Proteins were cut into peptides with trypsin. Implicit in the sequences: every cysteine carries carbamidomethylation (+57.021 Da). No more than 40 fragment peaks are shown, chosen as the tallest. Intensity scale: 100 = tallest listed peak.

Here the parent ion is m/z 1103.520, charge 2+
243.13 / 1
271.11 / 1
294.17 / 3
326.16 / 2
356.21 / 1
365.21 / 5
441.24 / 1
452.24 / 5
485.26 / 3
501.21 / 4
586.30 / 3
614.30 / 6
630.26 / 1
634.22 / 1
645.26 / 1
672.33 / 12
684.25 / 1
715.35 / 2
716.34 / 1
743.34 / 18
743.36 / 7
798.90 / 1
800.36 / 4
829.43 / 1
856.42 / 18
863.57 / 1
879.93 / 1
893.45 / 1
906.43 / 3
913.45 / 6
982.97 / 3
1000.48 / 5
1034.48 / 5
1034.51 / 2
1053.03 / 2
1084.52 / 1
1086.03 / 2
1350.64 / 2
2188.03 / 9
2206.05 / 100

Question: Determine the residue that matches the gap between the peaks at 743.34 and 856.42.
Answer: The gap equals 113.08 and corresponds to leucine or isoleucine (L/I), which has a residue mass of 113.08.

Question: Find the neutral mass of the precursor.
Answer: M = (m/z − 1.00728) × 2 = 2205.025 Da.

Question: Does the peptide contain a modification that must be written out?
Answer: No.

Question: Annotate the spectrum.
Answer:
365.21 → y3
452.24 → y4
672.33 → y6
743.36 → y7
906.43 → y8
1034.51 → y9
1350.64 → y13
485.26 → b4
614.30 → b5
743.34 → b6
856.42 → b7
913.45 → b8
1000.48 → b9
715.35 → a6
2206.05 → precursor

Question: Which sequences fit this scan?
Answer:
* LEIEEELGSTAQYAGYSAFK: 0.99

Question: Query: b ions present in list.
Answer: b4, b5, b6, b7, b8 and b9.

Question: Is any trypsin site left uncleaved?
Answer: No.

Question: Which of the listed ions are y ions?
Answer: y3, y4, y6, y7, y8, y9 and y13.

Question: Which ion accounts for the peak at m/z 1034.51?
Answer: The ion at m/z 1034.51 is y9, corresponding to the last 9 residues (QYAGYSAFK), charge 1+.